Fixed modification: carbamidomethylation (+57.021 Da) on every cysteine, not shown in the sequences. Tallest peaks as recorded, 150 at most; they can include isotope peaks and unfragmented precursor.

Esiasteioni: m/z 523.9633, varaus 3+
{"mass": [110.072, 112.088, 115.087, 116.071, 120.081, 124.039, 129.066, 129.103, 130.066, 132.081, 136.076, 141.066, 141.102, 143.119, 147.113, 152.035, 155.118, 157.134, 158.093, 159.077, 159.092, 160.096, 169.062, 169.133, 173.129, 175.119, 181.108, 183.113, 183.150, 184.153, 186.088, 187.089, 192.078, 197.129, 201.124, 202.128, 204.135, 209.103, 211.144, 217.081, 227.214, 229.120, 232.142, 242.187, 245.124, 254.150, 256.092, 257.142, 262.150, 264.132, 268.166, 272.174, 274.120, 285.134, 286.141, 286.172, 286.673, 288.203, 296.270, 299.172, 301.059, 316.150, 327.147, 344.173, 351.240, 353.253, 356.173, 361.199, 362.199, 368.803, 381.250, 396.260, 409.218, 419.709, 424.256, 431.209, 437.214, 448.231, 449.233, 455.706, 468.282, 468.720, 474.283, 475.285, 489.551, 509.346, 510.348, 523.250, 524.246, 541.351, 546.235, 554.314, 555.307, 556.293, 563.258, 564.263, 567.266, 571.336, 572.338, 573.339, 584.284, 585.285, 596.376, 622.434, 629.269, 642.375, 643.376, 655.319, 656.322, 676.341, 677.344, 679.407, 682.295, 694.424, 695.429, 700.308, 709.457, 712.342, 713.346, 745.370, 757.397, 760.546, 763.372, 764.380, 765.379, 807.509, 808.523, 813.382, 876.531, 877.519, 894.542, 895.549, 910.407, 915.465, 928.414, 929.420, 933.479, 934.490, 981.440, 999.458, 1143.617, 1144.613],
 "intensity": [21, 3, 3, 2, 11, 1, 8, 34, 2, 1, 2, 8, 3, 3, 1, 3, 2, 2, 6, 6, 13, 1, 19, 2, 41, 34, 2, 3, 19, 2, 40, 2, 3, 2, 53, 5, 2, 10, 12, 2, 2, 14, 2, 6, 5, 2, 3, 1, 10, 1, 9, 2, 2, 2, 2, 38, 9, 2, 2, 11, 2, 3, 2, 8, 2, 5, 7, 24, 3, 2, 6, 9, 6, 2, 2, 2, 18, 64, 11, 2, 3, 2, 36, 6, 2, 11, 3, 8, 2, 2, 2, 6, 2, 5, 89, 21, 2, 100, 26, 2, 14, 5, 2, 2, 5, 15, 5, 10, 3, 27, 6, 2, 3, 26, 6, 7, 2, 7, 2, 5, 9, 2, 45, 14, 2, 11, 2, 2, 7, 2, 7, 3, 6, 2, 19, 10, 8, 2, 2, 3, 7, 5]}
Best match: GQLKPLGLSIDWSR
Assignment confidence: confident
Chemical formula: C71H116N20O20 | Error: +0.4 ppm | Matched intensity: 41% | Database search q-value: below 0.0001 | Source protein: Leucine--tRNA ligase (leuS, A1B5Q5) | Residues: 107-120 | Order taken from the database: G1-Q2, P5-L6
What each peak is: y4 (563.258); y3 (448.231); y6 (763.372); b2 (186.088); y1 (175.119); y5 (676.341); b7 (694.424); y4 13C (564.263); b2-NH3 (169.062); y6 13C (764.380); immonium W (159.092); b8 (807.509); y3 13C (449.233); b3 (299.172); y2 (262.150); internal-PLG (268.166); internal-KPLG (396.260); y8 (933.479); b9-H2O (876.531); b9 (894.542); y10 (1143.617); internal-PLGL (381.250); y5 13C (677.344); b7 13C (695.429); a2 (158.093); y10 13C (1144.613); y2-NH3 (245.124); y6-H2O (745.370); internal-PLGLS (468.282); immonium R-NH3 (112.088); internal-SID (316.150); b9 13C (895.549); b9-NH3 (877.519); y6 13C2 (765.379); y8-H2O (915.465); b2 13C (187.089); b5-NH3++ (254.150); y4-NH3 (546.235); y8 13C (934.490); y3-NH3 (431.209); immonium W 13C (160.096)
Probably co-isolated: DLAHFAGTDAPLWR, 3+, precursor 523.93. Ions: b2 (229.120); y2 (361.199); b4 (437.214); y3 (474.283); y4 (571.336); b5 (584.284); y5 (642.375); b6 (655.319); b7 (712.342); y6 (757.397); b9 (928.414); b10 (999.458)

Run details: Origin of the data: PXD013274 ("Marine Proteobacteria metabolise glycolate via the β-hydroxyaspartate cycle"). Species: Paracoccus denitrificans PD1222. Sample conditions: strain: PD1222; material: cells; time: mid-exponential phase; extract: SDS lysate, tryptic peptides (SP3). enzyme=trypsin. Instrument of acquisition: Q Exactive.